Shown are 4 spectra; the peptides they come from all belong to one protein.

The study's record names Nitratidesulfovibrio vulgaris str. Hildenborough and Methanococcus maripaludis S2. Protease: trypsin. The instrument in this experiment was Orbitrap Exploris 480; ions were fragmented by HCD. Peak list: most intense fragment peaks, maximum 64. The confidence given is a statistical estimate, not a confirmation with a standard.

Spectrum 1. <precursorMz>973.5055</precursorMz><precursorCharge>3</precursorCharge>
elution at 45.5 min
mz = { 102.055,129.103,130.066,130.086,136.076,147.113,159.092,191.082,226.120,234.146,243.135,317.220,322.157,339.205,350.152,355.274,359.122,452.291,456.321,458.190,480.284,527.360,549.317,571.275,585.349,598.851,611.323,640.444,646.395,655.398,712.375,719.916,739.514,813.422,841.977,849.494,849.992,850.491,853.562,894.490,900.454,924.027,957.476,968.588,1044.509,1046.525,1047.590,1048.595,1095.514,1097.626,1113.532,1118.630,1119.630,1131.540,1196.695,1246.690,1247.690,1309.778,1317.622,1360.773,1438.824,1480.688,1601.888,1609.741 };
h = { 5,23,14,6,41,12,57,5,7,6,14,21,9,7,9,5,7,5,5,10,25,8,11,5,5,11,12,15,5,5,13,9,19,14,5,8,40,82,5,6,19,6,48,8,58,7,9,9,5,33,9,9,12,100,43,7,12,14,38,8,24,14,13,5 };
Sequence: KILTALVNDEVLEYWSSGSTTMYGLK
Conf.: 99%
Assignments:
  1131.540 y11
  1044.509 y10
  159.092 W immonium
  957.476 y9
  1196.695 b11
  136.076 Y immonium
  1317.622 y12
  1097.626 b10
  480.284 y4
  1438.824 b13
  129.103 y1-18
  317.220 y3
  739.514 b7
  900.454 y8
  640.444 b6
  1309.778 b12
  813.422 y7
  1480.688 y13
  243.135 int(LE)
  1601.888 b14
  712.375 y6
  147.113 y1
  611.323 y5
  598.851 b11^2+
  549.317 b10^2+
  458.190 int(VNDE)
  350.152 int(YW)
  322.157 int(YW-28)
  1113.532 y11-18
  719.916 b13^2+
  527.360 b5
  968.588 b9
  359.122 int(NDE)
  130.086 y1-17
  894.490 b15^2+
  102.055 E immonium
  355.274 b3
  655.398 b12^2+
  1609.741 y14
  456.321 b4
  853.562 b8

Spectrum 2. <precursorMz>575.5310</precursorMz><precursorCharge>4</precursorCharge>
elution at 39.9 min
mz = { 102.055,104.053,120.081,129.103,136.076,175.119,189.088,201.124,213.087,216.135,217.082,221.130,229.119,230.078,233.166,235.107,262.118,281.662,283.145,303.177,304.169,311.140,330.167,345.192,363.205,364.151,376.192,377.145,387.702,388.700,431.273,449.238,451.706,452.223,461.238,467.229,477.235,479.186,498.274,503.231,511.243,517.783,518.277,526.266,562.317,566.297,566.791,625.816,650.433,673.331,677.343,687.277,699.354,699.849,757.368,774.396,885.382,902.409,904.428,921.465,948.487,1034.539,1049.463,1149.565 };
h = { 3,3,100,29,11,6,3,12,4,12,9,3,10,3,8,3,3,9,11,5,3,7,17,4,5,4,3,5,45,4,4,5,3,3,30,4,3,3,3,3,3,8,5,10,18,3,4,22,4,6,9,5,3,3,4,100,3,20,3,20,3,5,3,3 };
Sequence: SKFYFNDFTDLFPDMKQR
Conf.: 99%
Assignments:
  120.081 F immonium
  774.396 y6
  387.702 y6^2+
  461.238 y7^2+
  625.816 y10^2+
  902.409 b7
  921.465 y7
  562.317 y4
  330.167 y5-18^2+
  216.135 b2
  201.124 int(DL-28)
  283.145 int(FY-28)
  136.076 Y immonium
  229.119 int(DL)
  526.266 b4
  677.343 y5
  217.082 int(TD)
  281.662 y4^2+
  517.783 y8^2+
  311.140 int(FY)
  175.119 y1
  673.331 b5
  363.205 b3
  377.145 int(FND)
  303.177 y2
  1034.539 y8
  364.151 int(DFT)
  757.368 y6-17
  431.273 y3
  345.192 b3-18
  213.087 int(PD)
  503.231 int(DMKQ)
  477.235 int(FTDL)
  885.382 b7-17
  451.706 b7^2+
  230.078 int(ND)
  1149.565 y9
  452.223 y7-18^2+
  189.088 int(TD-28)
  699.354 y11^2+
  376.192 int(DLF)
  262.118 int(FN)
  498.274 a4
  104.053 M immonium
  1049.463 b8
  904.428 y7-17

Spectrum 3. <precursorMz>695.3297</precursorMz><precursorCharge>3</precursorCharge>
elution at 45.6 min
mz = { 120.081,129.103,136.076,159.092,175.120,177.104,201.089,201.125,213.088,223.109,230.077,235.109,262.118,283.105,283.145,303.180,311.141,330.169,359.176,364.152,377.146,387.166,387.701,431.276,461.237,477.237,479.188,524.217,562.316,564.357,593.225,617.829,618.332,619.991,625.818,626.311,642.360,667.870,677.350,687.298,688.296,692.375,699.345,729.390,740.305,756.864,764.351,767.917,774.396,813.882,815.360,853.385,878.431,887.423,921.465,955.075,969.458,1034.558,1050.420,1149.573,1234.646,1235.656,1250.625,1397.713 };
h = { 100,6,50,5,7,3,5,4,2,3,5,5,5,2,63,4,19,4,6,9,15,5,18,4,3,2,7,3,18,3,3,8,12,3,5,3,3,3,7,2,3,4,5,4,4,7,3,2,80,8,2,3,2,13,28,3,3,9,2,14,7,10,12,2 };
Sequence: FYFNDFTDLFPDMKQR
Conf.: 99%
Assignments:
  120.081 F immonium
  774.396 y6
  283.145 a2
  136.076 Y immonium
  921.465 y7
  311.141 b2
  562.316 y4
  387.701 y6^2+
  377.146 int(FND)
  1149.573 y9
  887.423 y14^2+
  1250.625 y10
  1034.558 y8
  364.152 int(DFT)
  813.882 y13^2+
  677.350 y5
  175.120 y1
  756.864 y12^2+
  699.345 y11^2+
  262.118 int(FN)
  230.077 int(ND)
  625.818 y10^2+
  303.180 y2
  330.169 y5-18^2+
  431.276 y3
  461.237 y7^2+
  524.217 int(FNDF)
  213.088 int(PD)
  1397.713 y11
  1050.420 b8
  477.237 int(FTDL)

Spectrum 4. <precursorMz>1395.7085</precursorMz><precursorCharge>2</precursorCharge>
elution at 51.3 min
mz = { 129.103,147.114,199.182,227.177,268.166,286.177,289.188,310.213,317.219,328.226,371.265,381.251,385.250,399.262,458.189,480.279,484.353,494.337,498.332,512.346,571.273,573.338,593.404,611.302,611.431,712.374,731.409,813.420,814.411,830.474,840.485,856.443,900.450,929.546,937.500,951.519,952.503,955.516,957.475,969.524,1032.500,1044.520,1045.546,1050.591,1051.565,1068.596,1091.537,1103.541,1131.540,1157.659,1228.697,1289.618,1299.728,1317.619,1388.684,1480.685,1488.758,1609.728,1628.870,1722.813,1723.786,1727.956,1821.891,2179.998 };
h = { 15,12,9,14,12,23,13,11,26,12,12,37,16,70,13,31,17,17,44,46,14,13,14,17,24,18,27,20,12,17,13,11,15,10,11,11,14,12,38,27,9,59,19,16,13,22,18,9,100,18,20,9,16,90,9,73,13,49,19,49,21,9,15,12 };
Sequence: ILTALVNDEVLEYWSSGSTTMYGLK
Conf.: 99%
Assignments:
  1131.540 y11
  1317.619 y12
  1480.685 y13
  399.262 b4
  1722.813 y15
  1609.728 y14
  512.346 b5
  957.475 y9
  381.251 b4-18
  480.279 y4
  969.524 b9
  317.219 y3
  286.177 int(LTA)
  1068.596 b10
  813.420 y7
  712.374 y6
  494.337 b5-18
  484.353 a5
  385.250 int(TALV)
  1050.591 b10-18
  1821.891 y16
  129.103 y1-18
  900.450 y8
  593.404 b6-18
  227.177 b2
  952.503 b9-17
  458.189 int(VNDE)
  840.485 b8
  1051.565 b10-17
  2179.998 y19
  371.265 a4
  147.114 y1
  268.166 int(LTA-18)
  328.226 b3
  310.213 b3-18
  951.519 b9-18
  199.182 a2

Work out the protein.
Protein DsvD (dsvD, Q46582, Nitratidesulfovibrio vulgaris).

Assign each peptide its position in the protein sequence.
SKFYFNDFTDLFPDMKQR (20-37), FYFNDFTDLFPDMKQR (22-37), KILTALVNDEVLEYWSSGSTTMYGLK (41-66), ILTALVNDEVLEYWSSGSTTMYGLK (42-66).

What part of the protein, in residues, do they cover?
44/78 residues (56%).